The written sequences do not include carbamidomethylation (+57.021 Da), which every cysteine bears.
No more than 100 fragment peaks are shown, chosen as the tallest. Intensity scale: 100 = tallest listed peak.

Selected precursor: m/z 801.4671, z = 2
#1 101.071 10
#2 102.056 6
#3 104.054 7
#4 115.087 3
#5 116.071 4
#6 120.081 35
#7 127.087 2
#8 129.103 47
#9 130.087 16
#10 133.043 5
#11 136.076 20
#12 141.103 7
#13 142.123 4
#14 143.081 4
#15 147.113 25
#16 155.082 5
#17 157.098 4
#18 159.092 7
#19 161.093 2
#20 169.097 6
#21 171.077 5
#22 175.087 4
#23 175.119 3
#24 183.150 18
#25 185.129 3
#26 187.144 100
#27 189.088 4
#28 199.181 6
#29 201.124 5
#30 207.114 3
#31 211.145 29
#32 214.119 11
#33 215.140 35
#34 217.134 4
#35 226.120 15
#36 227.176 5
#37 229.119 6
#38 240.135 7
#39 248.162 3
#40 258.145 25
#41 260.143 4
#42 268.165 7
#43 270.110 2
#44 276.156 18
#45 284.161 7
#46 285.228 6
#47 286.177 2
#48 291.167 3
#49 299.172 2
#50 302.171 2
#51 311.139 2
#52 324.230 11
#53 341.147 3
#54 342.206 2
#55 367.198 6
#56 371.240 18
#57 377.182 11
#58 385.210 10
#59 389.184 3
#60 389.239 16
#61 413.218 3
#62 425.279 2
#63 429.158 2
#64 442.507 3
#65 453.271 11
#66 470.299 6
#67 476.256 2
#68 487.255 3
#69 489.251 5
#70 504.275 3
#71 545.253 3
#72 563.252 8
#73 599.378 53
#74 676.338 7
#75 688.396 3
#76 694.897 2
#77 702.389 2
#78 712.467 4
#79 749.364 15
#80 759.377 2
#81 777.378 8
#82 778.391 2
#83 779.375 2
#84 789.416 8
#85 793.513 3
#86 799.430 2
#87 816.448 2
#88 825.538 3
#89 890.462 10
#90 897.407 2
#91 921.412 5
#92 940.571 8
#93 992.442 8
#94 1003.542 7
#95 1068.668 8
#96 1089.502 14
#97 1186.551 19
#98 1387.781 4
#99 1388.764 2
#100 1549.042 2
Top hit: TISTMKDLLPLLEK (0.99)
Modified residues: none
Elemental formula: C72H128N16O22S
Precursor mass error: +5.4 ppm
Backbone bonds with an ion: 10 of 13
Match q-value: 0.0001
Source protein: Chaperonin GroEL (groEL, A0AA87TFM2)
Protein positions: 225-238
Labelled peaks: 147.11: y1, 276.16: y2, 389.24: y3, 599.38: y5, 712.47: y6, 825.54: y7, 940.57: y8, 1068.67: y9, 1387.78: y12, 215.14: b2, 302.17: b3, 777.38: b7, 890.46: b8, 1003.54: b9, 129.10: y1-18, 130.09: y1-17, 258.15: y2-18, 284.16: b3-18, 385.21: b4-18, 759.38: b7-18, 187.14: a2, 161.09: ST-28 internal, 171.08: ST-18 internal, 183.15: LP-28 internal, 189.09: ST internal, 199.18: LL-28 internal, 201.12: IS internal, 211.15: LP internal, 227.18: LL internal, 229.12: DL internal, 260.14: MK internal, 324.23: LLP internal, 453.27: PLLE internal, 470.30: KDLL internal, 102.06: imm E, 104.05: imm M

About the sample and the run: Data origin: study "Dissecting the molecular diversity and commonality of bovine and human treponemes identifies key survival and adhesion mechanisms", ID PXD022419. Conditions of this sample: organism: Treponema sp. T19; material: cell pellet. The protein sample was treated with trypsin for digestion. Instrument = Q Exactive.